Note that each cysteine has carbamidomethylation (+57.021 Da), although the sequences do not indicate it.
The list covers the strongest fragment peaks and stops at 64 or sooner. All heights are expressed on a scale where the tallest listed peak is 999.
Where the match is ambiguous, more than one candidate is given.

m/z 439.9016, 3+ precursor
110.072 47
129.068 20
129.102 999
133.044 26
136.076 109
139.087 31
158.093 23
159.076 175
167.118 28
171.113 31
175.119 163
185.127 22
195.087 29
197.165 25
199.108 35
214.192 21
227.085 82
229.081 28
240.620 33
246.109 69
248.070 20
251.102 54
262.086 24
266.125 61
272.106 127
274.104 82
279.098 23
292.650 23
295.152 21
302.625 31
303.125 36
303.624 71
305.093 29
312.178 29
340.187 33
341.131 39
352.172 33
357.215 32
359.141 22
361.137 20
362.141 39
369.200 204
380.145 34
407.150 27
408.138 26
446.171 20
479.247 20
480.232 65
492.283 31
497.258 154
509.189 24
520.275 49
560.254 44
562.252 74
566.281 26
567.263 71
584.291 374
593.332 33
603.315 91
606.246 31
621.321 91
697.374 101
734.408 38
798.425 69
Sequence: KLN(+0.98)YTLSQGHR [very likely, 95%]
Modifications: deamidation on N3
Theoretical neutral mass: 1316.6837 Da
Protein match: Aminopeptidase N (ANPEP, P15144)
Neutral mass: 1316.683 Da
Order not fixed by the main ion series: K1-N3
Annotation: 175.119 [y1], 312.178 [y2], 369.200 [y3], 497.258 [y4], 584.291 [y5], 292.650 [y5++], 697.374 [y6], 798.425 [y7], 357.215 [b3], 520.275 [b4], 621.321 [b5], 734.408 [b6], 158.093 [y1-NH3], 295.152 [y2-NH3], 352.172 [y3-NH3], 479.247 [y4-H2O], 480.232 [y4-NH3], 240.620 [y4-NH3++], 566.281 [y5-H2O], 567.263 [y5-NH3], 340.187 [b3-NH3], 603.315 [b5-H2O], 214.192 [a2], 492.283 [a4], 593.332 [a5], 195.087 [GH internal], 251.102 [N(+0.98)Y-CO internal], 279.098 [N(+0.98)Y internal], 380.145 [N(+0.98)YT internal], 110.072 [H immonium], 136.076 [Y immonium]

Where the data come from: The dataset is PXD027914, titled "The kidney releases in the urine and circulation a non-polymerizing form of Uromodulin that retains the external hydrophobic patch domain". The sample was obtained from Homo sapiens. Experimental condition: material: urine; method: Orbitrap Exploris 480, FAIMS 3 compensation voltages, 180 min gradient. Proteolysis: trypsin. Fragmentation was done with HCD.